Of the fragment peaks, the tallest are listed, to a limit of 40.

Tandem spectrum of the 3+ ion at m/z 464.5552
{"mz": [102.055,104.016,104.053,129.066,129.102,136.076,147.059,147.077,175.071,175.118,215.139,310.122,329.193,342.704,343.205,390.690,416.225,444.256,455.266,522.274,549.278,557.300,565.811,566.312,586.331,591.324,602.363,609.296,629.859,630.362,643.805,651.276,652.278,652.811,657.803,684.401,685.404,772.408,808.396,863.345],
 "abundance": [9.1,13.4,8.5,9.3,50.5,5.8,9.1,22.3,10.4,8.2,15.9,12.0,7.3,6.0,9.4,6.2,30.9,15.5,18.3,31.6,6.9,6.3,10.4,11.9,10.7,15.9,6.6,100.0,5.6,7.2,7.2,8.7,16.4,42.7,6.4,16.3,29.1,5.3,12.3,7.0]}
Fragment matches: 609.30 is y10++, 652.81 is y11++, 522.27 is y9++, 416.23 is y4, 147.08 is a2, 586.33 is y6, 175.07 is b2, 175.12 is y1, 329.19 is y3, 643.81 is y11-H2O++, 863.35 is b7, 772.41 is y7
Peptide: SSC(pam)DRWGLSGPR
Chance of being right: 90%
Not ruled out: none close
Modifications: propionamide on C3
Monoisotopic mass: 1390.6412 Da
Mass error: +1.9 ppm
Share of listed intensity explained: 45%
Bond coverage: 9 of 11
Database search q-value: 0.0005
Source protein: Phosphate acyltransferase (plsX, B2UMF9)
Position in protein: 45-56
Organism: Akkermansia muciniphila
Measured neutral mass: 1390.644 Da

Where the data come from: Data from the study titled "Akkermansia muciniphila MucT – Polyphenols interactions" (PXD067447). The sample derives from Akkermansia muciniphila ATCC BAA-835. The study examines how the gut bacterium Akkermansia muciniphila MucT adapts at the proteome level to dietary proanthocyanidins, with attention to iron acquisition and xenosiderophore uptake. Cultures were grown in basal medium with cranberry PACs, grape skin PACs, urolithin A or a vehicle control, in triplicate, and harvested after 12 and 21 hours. Experimental condition: strain: MucT (ATCC BAA-835); material: cells; medium: basal medium; treatment: vehicle control; time: 12 h. Cleaved with trypsin. MS2 spectra: HCD, acquired on Orbitrap Exploris 480.